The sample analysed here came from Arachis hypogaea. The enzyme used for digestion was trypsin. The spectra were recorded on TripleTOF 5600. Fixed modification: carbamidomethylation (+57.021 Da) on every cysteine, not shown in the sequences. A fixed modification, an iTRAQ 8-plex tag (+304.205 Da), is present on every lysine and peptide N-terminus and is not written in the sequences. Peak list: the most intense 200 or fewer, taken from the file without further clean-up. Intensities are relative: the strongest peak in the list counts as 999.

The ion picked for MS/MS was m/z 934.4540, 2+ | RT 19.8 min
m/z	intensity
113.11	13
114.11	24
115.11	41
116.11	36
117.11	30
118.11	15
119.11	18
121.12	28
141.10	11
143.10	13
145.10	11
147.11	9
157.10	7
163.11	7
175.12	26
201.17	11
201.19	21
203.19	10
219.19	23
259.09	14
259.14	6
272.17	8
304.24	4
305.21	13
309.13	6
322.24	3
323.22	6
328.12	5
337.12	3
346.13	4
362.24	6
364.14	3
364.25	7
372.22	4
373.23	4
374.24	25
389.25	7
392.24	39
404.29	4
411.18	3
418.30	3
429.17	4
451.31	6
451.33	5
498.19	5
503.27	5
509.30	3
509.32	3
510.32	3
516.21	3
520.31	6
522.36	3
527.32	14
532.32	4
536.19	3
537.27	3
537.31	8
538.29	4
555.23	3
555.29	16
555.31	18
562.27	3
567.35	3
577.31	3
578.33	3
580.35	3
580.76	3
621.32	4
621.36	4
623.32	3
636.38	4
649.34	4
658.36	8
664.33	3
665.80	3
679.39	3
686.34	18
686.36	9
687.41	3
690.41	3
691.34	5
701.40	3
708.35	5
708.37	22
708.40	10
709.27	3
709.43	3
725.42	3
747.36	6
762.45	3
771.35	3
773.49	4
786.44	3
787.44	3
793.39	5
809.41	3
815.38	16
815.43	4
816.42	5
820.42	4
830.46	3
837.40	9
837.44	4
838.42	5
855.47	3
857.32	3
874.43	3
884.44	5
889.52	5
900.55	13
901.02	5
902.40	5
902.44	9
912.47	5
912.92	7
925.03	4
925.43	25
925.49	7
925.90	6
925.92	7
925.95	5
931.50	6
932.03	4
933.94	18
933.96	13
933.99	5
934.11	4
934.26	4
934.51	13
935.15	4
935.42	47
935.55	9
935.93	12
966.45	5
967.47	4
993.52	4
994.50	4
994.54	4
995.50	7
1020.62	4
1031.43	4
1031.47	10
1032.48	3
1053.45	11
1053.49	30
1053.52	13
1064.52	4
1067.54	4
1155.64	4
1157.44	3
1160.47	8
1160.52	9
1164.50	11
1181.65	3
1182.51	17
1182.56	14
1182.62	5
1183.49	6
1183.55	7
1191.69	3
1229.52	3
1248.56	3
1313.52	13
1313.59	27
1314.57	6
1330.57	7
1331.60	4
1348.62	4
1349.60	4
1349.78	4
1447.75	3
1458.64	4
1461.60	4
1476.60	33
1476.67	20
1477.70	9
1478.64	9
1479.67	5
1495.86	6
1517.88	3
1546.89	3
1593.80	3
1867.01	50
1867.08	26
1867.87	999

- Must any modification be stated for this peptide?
  No.

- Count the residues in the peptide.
  It has 13 residues.

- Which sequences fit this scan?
  SYMESEESTMLTR
Match confidence: 99%

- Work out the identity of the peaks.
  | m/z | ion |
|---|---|
| 113.11 | reporter ion |
| 114.11 | reporter ion |
| 115.11 | reporter ion |
| 116.11 | reporter ion |
| 117.11 | reporter ion |
| 118.11 | reporter ion |
| 119.11 | reporter ion |
| 121.12 | reporter ion |
| 175.12 | y1 |
| 259.14 | y2-NH3 |
| 305.21 | whole tag |
| 364.25 | a1 |
| 372.22 | y3-NH3 |
| 389.25 | y3 |
| 392.24 | b1 |
| 503.27 | y4-NH3 |
| 527.32 | a2 |
| 555.31 | b2 |
| 658.36 | a3 |
| 686.34 | b3 |
| 691.34 | y6-NH3 |
| 708.37 | y6 |
| 815.38 | b4 |
| 874.43 | a5 |
| 902.44 | b5 |
| 925.43 | prec-H2O(2+) |
| 925.92 | prec-H2O(2+)+i |
| 966.45 | y8 |
| 1031.47 | b6 |
| 1032.48 | b6+i |
| 1053.49 | y9 |
| 1160.52 | b7 |
| 1164.50 | y10-H2O |
| 1182.51 | y10 |
| 1229.52 | b8-H2O |
| 1313.59 | y11 |
| 1330.57 | b9-H2O |
| 1458.64 | y12-H2O |
| 1461.60 | b10-H2O |
| 1867.87 | prec |

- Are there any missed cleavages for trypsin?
  None were missed.

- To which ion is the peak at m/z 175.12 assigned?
  Peak m/z 175.12 -> y1: the last residue (R), charge 1+.

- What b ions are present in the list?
  b1, b2, b3, b4, b5, b6 and b7.

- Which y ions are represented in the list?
  y1, y3, y6, y8, y9, y10 and y11.